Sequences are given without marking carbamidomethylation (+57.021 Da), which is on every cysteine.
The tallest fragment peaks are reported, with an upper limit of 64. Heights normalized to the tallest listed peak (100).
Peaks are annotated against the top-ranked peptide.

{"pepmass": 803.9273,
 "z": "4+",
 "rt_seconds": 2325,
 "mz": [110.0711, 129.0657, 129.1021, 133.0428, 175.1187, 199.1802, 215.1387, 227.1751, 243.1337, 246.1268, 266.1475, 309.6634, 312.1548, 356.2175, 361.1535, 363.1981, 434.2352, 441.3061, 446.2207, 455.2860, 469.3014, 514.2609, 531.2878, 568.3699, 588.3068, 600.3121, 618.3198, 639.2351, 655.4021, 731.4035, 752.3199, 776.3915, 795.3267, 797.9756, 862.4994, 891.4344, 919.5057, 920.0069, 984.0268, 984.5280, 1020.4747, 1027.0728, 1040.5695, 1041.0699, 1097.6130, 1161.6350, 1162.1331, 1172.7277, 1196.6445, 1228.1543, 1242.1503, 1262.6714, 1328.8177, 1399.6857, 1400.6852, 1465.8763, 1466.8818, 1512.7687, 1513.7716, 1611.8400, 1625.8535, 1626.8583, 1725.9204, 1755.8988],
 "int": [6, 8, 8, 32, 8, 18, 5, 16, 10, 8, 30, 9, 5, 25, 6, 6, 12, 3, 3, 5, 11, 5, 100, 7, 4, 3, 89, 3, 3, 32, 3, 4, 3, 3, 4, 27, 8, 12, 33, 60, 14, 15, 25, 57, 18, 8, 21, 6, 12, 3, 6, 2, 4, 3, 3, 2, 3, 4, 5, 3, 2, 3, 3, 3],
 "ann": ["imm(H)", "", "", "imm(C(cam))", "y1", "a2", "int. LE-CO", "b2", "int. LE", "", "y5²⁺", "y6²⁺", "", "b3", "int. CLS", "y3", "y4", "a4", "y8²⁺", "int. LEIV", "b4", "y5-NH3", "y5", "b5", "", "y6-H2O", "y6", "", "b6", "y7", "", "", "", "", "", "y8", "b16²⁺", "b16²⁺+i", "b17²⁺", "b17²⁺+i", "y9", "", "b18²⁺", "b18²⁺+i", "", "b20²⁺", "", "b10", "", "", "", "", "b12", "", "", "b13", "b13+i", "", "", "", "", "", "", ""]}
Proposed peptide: LLEIVSYKIIGVHQEDELLECLSPATSR 99%
Modifications: only the fixed ones
Elemental formula: C142H234N36O46S
Theoretical neutral mass: 3211.6799 Da
Bonds covered: 19 of 27
Taxon: Homo sapiens
Residues whose order the peaks leave open: Y7-I10, G11-V12, Q14-D16, T26-S27

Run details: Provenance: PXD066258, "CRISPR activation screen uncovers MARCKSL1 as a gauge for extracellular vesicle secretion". The analysed material came from Homo sapiens. The peptides result from digestion with trypsin. Tandem mass spectra were obtained by HCD.